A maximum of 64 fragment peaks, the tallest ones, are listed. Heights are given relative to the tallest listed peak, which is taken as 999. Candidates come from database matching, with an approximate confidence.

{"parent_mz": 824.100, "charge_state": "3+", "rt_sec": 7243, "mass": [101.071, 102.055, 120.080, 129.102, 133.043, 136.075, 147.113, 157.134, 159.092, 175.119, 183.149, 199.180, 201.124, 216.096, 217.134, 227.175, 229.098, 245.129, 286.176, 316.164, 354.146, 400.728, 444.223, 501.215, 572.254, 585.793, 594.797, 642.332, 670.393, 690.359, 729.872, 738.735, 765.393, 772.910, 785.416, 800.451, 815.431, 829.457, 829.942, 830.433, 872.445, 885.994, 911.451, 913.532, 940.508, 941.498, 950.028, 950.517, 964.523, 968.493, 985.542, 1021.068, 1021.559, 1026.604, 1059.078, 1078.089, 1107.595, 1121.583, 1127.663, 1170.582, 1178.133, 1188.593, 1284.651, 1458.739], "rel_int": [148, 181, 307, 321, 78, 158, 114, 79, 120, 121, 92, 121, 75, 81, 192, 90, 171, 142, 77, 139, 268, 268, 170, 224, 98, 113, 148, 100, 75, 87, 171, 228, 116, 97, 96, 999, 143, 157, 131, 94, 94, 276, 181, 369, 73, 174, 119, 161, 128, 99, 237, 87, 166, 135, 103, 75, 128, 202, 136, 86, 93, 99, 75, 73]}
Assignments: y1 = 147.113; y7 = 800.451; y7++ = 400.728; y8 = 913.532; y9 = 1026.604; y10 = 1127.663; y14++ = 772.910; y15++ = 829.457; y16++ = 885.994; y17++ = 950.028; y18++ = 985.542; y19++ = 1059.078; y20++ = 1107.595; y20+++ = 738.735; b3 = 354.146; b4 = 501.215; b5 = 572.254; y1-H2O = 129.102; y17-NH3++ = 941.498; a2 = 229.098; int. LL-CO = 199.180; int. SQ = 216.096; int. PF-CO = 217.134; int. LL = 227.175; int. PF = 245.129; int. PFA = 316.164; int. PFAQ = 444.223; int. PFAQLL = 670.393; immonium Q = 101.071; immonium E = 102.055; immonium F = 120.080
Potential peptides: {"C(+39.99)IPFAQLLDSSQTLLPADELKK": "fair"}

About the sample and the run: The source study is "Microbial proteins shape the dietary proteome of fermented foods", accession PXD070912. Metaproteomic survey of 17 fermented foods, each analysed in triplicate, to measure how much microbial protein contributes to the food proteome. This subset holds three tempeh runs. Sample conditions: material: tempeh; extract: SDS lysate, S-Trap tryptic peptides. Digestion was done with trypsin. MS/MS on Orbitrap Exploris 480, fragmentation by HCD.